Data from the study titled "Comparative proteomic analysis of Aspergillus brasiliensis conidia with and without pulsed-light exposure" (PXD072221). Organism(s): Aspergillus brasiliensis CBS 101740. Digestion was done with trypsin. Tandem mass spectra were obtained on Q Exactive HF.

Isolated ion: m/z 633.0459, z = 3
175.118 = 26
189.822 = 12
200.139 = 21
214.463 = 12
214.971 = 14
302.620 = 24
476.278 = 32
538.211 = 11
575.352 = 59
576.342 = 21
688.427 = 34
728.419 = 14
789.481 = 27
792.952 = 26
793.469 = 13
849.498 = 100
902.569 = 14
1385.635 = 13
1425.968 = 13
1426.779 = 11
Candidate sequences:
  AKIERPGKDLTIVTLSR 0.99
Elemental formula: C83H149N25O25
Mass error: +0.1 ppm
Cleavages seen: 8 of 16
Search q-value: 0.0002
Precursor neutral mass: 1896.116 Da
Residues whose order the peaks leave open: A1-K2, E4-D9, T14-S16
Identified fragments: 849.498 is y15 2+, 575.352 is y5, 688.427 is y6, 476.278 is y4, 789.481 is y7, 175.118 is y1, 792.952 is y14 2+, 200.139 is b2, 902.569 is y8